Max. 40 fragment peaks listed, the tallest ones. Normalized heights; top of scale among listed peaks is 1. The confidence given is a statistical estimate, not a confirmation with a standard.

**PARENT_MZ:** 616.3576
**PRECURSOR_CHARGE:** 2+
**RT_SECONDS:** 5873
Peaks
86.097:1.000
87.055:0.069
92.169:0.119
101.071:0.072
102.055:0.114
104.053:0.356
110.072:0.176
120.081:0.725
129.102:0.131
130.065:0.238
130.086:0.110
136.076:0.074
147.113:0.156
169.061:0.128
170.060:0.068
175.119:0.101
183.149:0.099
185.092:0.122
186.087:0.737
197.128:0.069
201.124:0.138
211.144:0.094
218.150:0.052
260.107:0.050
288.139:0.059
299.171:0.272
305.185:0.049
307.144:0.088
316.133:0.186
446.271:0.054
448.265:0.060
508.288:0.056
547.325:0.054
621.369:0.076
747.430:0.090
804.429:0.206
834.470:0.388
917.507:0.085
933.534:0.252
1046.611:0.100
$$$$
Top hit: GQIVSSITASLR
ID confidence: high, 99%
Modified residues: none
Chemical formula: C52H94N16O18
Theoretical neutral mass: 1230.6932 Da
Precursor mass error: +6.0 ppm
Bonds covered: 7 of 11
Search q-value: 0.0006
Peak assignments: immonium L/I = 86.097, b2 = 186.087, y8 = 834.470, b3 = 299.171, y9 = 933.534, internal SI = 201.124, b2-NH3 = 169.061, y1 = 175.119, y10 = 1046.611, y7 = 747.430, immonium Q = 101.071, y5 = 547.325, y4 = 446.271

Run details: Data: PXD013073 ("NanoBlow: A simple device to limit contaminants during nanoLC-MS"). The sample was obtained from Mus musculus. The sample: material: brain tryptic digest; dose: 100 ng peptide injected. The protease here was trypsin. The spectra come from Q Exactive, and fragmentation was by HCD.